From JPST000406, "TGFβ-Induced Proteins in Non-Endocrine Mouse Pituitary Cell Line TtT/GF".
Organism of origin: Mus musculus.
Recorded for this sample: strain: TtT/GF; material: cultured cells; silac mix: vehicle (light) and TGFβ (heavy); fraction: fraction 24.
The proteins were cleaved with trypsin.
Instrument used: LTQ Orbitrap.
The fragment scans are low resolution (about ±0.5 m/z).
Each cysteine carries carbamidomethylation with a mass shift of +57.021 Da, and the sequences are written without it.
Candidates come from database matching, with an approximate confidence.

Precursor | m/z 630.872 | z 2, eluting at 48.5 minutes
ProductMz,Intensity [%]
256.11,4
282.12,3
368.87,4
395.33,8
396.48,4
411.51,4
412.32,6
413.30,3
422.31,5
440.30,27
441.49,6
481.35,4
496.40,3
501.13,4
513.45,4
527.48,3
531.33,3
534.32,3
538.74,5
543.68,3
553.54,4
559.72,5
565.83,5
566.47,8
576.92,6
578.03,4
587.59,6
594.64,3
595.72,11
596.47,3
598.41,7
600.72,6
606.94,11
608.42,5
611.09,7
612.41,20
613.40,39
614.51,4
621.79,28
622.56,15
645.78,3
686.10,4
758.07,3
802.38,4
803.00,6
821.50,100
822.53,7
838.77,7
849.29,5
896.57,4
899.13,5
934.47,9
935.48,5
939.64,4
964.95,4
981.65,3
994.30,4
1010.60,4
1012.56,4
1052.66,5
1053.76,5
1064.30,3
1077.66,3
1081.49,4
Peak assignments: 566.47 [y5], 821.50 [y8], 934.47 [y9], 595.72 [y12²⁺], 256.11 [b3], 440.30 [b5], 412.32 [a5], 621.79 [precursor-H2O²⁺], 441.49 [b5 13C], 822.53 [y8 13C], 935.48 [y9 13C]
Proposed sequence: ALAALPSAGSLQR(+6) (95%)
Mods: a heavy SILAC label on R13
Elemental formula: C48[13C]6H95N17O17
Calculated monoisotopic mass: 1259.7293 Da
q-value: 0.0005
Protein's organism: Mus musculus
Precursor neutral mass: 1259.729 Da
Residues the ladder does not order: L2-A3, P6-A8, G9-R13